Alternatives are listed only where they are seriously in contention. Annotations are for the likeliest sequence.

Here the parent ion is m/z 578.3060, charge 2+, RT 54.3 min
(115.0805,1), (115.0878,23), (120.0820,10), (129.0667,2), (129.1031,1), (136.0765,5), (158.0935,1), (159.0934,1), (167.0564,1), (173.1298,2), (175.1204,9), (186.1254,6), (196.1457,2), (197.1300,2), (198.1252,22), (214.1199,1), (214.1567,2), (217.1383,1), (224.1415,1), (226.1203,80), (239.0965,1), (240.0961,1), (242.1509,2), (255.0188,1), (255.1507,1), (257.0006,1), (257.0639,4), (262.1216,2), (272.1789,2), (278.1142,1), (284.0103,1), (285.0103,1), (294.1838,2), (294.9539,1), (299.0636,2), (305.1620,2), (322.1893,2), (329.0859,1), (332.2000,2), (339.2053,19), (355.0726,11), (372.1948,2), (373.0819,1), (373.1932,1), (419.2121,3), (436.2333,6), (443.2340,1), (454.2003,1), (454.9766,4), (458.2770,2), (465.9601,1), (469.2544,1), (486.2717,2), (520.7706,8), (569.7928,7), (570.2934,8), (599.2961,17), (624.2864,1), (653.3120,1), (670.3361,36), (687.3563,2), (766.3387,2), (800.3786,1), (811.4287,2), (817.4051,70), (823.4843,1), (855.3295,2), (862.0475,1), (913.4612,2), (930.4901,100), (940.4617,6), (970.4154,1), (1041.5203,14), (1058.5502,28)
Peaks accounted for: 120.0820 -> immonium F, 136.0765 -> immonium Y, 158.0935 -> y(1)-17, 175.1204 -> y(1), 198.1252 -> a(2), 214.1567 -> int. QL-28, 226.1203 -> b(2), 242.1509 -> int. QL, 262.1216 -> int. NF, 278.1142 -> int. YN, 305.1620 -> y(2)-17, 322.1893 -> y(2), 332.2000 -> int. LFA, 339.2053 -> b(3), 436.2333 -> y(3), 458.2770 -> a(4), 486.2717 -> b(4), 569.7928 -> precursor-17(2+), 570.2934 -> precursor-17(2+) iso1, 599.2961 -> y(4), 653.3120 -> y(5)-17, 670.3361 -> y(5), 800.3786 -> y(6)-17, 817.4051 -> y(6), 913.4612 -> y(7)-17, 930.4901 -> y(7), 1041.5203 -> y(8)-17, 1058.5502 -> y(8)
Sequence: PQLFAYNFR (0.99)
Modifications: none
Error: +8.8 ppm
Intensity explained: 79%
Bond coverage: 8 of 8
Source protein: Dimethyladenosine transferase 1, mitochondrial (TFB1M, Q8WVM0)
Location: 315-323
Species: Homo sapiens
Neutral mass: 1154.597 Da
Order taken from the database: none

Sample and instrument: The sample under study is from Homo sapiens. Fragmentation: HCD.